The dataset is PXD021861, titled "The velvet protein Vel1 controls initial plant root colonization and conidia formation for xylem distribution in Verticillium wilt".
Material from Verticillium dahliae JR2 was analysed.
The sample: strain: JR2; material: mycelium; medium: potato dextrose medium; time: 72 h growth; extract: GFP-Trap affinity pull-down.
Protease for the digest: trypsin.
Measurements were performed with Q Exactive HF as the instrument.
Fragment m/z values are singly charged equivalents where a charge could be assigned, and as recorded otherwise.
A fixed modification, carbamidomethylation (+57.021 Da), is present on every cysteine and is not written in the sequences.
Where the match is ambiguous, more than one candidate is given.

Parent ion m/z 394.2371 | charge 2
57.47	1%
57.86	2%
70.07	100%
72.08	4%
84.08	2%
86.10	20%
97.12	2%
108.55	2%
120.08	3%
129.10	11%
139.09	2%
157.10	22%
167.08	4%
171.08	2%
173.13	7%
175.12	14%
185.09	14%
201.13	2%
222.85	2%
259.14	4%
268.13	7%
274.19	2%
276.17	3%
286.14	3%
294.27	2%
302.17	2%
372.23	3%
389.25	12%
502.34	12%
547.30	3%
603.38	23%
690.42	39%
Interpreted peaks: 175.12 (y1), 276.17 (y2), 389.25 (y3), 502.34 (y4), 603.38 (y5), 690.42 (y6), 185.09 (b2), 286.14 (b3), 259.14 (y2-NH3), 372.23 (y3-NH3), 167.08 (b2-H2O), 268.13 (b3-H2O), 157.10 (a2), 302.17 (internal STL), 70.07 (Imm-P), 86.10 (Imm-L/I)
Match: PSTLLTR (confidence 99%)
Calculated monoisotopic mass: 786.4600 Da
Precursor mass error: -0.4 ppm
Cleavages seen: 6 of 6
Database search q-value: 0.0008
Order not shown by the fragments: none